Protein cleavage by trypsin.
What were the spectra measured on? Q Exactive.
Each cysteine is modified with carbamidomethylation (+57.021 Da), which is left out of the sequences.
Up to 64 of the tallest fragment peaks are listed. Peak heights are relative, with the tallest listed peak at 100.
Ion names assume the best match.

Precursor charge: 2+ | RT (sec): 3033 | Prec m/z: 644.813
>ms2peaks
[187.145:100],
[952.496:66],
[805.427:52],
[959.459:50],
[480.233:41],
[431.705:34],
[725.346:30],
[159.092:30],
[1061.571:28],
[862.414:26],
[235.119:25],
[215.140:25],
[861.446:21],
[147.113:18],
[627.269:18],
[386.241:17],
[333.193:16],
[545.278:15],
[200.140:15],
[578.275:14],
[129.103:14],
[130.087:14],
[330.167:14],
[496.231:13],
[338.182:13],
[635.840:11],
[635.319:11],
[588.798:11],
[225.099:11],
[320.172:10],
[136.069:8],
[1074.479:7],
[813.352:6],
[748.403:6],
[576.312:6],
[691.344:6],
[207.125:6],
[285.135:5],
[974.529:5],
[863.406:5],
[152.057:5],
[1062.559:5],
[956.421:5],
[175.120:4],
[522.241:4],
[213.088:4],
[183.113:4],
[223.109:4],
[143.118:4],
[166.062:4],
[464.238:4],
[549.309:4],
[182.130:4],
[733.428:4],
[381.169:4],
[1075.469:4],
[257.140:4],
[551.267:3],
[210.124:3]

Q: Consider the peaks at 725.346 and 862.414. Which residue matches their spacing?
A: The difference is 137.068, which corresponds to histidine (H), residue mass 137.059.

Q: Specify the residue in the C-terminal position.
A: K = lysine.

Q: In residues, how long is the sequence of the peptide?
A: The peptide has 10 residues.

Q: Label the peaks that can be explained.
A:
129.103 → y1-H2O
130.087 → y1-NH3
147.113 → y1
159.092 → imm W
187.145 → a2
207.125 → PH-CO internal
213.088 → DP internal
215.140 → b2
235.119 → PH internal
257.140 → HF-CO internal
285.135 → HF internal
330.167 → b3
333.193 → y2
431.705 → y6²⁺
464.238 → y3
480.233 → y7²⁺
496.231 → PHFN internal
578.275 → y4
627.269 → PHFNM internal
725.346 → y5
813.352 → PHFNMW internal
862.414 → y6
956.421 → b8
959.459 → y7
1074.479 → y8

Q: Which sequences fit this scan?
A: TLDPHFNMWK (prob. 0.99)
Looks chimeric with: ISHFGLLEMSR [z=2] - y1 175.120, b3 338.182, y5 635.319, y6 748.403, y7 805.427, y8 952.496